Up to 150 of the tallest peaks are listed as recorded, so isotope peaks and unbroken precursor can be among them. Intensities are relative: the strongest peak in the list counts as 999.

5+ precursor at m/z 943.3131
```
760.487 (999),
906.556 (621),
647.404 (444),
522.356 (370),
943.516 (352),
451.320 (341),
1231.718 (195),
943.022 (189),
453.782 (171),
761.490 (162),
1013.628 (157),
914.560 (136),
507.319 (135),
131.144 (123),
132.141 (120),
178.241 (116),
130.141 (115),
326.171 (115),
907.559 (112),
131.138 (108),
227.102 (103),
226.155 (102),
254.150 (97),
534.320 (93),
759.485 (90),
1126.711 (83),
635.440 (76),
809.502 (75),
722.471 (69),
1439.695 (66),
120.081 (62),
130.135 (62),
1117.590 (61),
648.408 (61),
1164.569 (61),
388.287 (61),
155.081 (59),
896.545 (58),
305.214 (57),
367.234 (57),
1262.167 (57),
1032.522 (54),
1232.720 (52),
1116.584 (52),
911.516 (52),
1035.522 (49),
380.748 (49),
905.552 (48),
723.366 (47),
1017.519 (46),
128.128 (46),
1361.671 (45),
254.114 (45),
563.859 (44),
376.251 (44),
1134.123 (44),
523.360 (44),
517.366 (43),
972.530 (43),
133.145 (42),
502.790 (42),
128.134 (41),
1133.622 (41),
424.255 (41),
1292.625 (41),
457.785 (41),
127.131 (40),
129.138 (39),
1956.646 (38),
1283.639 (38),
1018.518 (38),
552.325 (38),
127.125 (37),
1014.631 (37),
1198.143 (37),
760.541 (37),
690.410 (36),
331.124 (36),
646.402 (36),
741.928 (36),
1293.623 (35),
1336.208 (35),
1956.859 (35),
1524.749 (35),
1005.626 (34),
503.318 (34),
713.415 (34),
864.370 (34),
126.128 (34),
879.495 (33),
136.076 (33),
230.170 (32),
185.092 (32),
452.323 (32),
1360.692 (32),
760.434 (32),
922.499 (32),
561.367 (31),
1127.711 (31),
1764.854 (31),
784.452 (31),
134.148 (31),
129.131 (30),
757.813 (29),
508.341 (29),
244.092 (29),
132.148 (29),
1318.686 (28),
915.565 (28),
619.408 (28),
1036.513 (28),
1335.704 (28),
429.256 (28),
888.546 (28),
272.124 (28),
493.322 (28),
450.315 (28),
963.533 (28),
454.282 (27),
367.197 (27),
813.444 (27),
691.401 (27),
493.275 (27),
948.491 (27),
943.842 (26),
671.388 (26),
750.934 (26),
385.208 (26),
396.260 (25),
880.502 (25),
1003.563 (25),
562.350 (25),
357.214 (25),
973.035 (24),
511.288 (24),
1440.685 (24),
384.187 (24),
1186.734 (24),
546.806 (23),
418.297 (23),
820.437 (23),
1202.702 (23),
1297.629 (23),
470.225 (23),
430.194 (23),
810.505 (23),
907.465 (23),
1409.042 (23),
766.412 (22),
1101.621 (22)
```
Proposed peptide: (tmtpro)-ASAILPGVLGSETLSNEVFQESEEEK(tmtpro)QPEVPSSLAK(tmtpro)
Estimated confidence: almost certain, 99%
Molecular formula: C189[13C]21H342N44[15N]6O70
Theoretical neutral mass: 4711.5265 Da
Cleavages seen: 20 of 35
Assignments: immonium F (120.081), tag reporter (126.128), tag reporter (127.125), tag reporter (127.131), tag reporter (128.128), tag reporter (128.134), tag reporter (129.131), tag reporter (129.138), tag reporter (130.135), tag reporter (130.141), tag reporter (131.138), tag reporter (131.144), tag reporter (132.141), tag reporter (132.148), tag reporter (133.145), tag reporter (134.148), internal PG (155.081), internal PS (185.092), internal PE (227.102), internal NE (244.092), internal PSS-H2O (254.114), internal PGV (254.150), internal PSS (272.124), tag ion (305.214), internal PEV (326.171), internal SNE (331.124), internal VLGS (357.214), internal LPGV (367.234), b1+ (376.251), internal PSSL (385.208), internal PGVLG (424.255), internal SNEV (430.194), y1+ (451.320), y1+ iso1 (452.323), y6++ (453.782), y6++ iso1 (454.282), y7++ (503.318), internal PGVLGS (511.288), y2+ (522.356), y2+ iso1 (523.360), b3+ (534.320), internal K(tmtpro)Q (561.367), internal EK(tmtpro) (562.350), a4+ (619.408), y3+ (635.440), b4+ (647.404), b4+ iso1 (648.408), y10-H2O++ (671.388), internal EK(tmtpro)Q (690.410), y4+ (722.471), b5+ (760.487), b5+ iso1 (761.490), y5+ (809.502), y5+ iso1 (810.505), internal EEEK(tmtpro) (820.437), y6-H2O+ (888.546), y11++ (896.545), y6+ (906.556), y6+ iso1 (907.559), b7+ (914.560), b7+ iso1 (915.565), y7+ (1005.626), b8+ (1013.628), b8+ iso1 (1014.631), b9+ (1126.711), b9+ iso1 (1127.711), y15++ (1133.622), y15++ iso1 (1134.123), y16++ (1198.143), y9+ (1231.718), y9+ iso1 (1232.720), y17++ (1262.167), y18++ (1335.704), y18++ iso1 (1336.208)

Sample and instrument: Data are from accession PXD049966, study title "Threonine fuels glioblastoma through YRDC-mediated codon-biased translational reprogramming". Derived from Homo sapiens. Conditions of this sample: strain: GSC456; material: glioblastoma stem cells; health: glioblastoma; fraction: 04. Proteins were proteolysed with trypsin. Setup: Orbitrap Fusion Lumos, HCD.